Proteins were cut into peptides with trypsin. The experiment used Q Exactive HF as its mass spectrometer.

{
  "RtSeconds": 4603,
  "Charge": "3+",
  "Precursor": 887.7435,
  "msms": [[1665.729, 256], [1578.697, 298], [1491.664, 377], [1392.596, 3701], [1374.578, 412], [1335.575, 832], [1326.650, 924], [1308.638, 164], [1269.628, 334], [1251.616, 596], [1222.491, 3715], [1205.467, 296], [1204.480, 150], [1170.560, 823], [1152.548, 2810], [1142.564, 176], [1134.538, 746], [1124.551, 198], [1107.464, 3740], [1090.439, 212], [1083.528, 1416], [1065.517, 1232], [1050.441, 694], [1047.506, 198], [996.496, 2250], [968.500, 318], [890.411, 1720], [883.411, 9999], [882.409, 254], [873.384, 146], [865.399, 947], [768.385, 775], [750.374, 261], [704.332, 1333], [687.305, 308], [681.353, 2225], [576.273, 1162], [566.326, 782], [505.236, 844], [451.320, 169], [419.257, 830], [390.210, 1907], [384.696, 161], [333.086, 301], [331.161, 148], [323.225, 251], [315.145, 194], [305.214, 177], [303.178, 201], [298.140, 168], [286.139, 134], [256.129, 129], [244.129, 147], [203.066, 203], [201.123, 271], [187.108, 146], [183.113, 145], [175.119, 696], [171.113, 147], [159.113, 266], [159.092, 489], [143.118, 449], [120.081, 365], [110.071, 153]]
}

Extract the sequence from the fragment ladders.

Precursor m/z = 887.7435, charge = 3+, neutral mass = 2660.209 Da.

The y-ion series, read from the C-terminus, with a start of 19.018 (water plus a proton):
y1 175.119: +156.101 = R
y2 303.178: +128.059 = Q
y3 390.210: +87.032 = S
y4 505.236: +115.026 = D
y5 576.273: +71.037 = A
y6 704.332: +128.059 = Q
y7 890.411: +186.079 = W
y8 1050.441: +160.030 = C(+57.02)
y9 1107.464: +57.023 = G
y10 1222.491: +115.027 = D
y11 1335.575: +113.084 = L/I
y12 1392.596: +57.021 = G
y13 1491.664: +99.068 = V
y14 1578.697: +87.033 = S
y15 1665.729: +87.032 = S
From the last y ion to the whole peptide (MH+): 995.49 = a stretch of undetermined residues

Start at 1.007 (a proton) and follow the b series from the N-terminus:
b1 419.257: +418.250 = N with the terminal +304.21
b2 566.326: +147.069 = F
b3 681.353: +115.027 = D
b4 768.385: +87.032 = S
b5 883.411: +115.026 = D
b6 996.496: +113.085 = L/I
b7 1083.528: +87.032 = S
b8 1170.560: +87.032 = S
b9 1269.628: +99.068 = V
b10 1326.650: +57.022 = G

Calculated mass 2660.210 Da; matched peptide [+304.2071]-NFDSDISSVGIDGC[+57.0215]WQADSQR. The steps do not tell L from I, so the letters chosen there are not shown by the ladders.

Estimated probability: 0.99
Ion assignments: 883.411 b5; 1107.464 y9; 1222.491 y10; 1392.596 y12; 1152.548 b8-H2O; 996.496 b6; 681.353 b3; 390.210 y3; 890.411 y7; 1083.528 b7; 704.332 y6; 1065.517 b7-H2O; 576.273 y5; 865.399 b5-H2O; 1326.650 b10; 505.236 y4; 1335.575 y11; 419.257 b1; 1170.560 b8; 566.326 b2; 768.385 b4; 175.119 y1; 1050.441 y8; 1251.616 b9-H2O; 159.092 imm(W); 143.118 int(GI-CO); 1374.578 y12-H2O; 1491.664 y13; 120.081 imm(F); 1269.628 b9; 968.500 a6; 687.305 y6-NH3; 333.086 int(DGC[+57.0215]); 1578.697 y14; 1205.467 y10-NH3; 201.123 int(IS); 159.113 int(SV-CO); 750.374 b4-H2O; 1665.729 y15; 1090.439 y9-NH3; 203.066 int(DS); 303.178 y2; 315.145 int(WQ); 305.214 intact tag; 1142.564 a8; 1308.638 b10-H2O; 1204.480 y10-H2O; 331.161 int(SSVG); 244.129 int(SVG); 171.113 int(GI); 187.108 int(SV); 873.384 y7-NH3; 183.113 int(IS-H2O); 286.139 int(GID)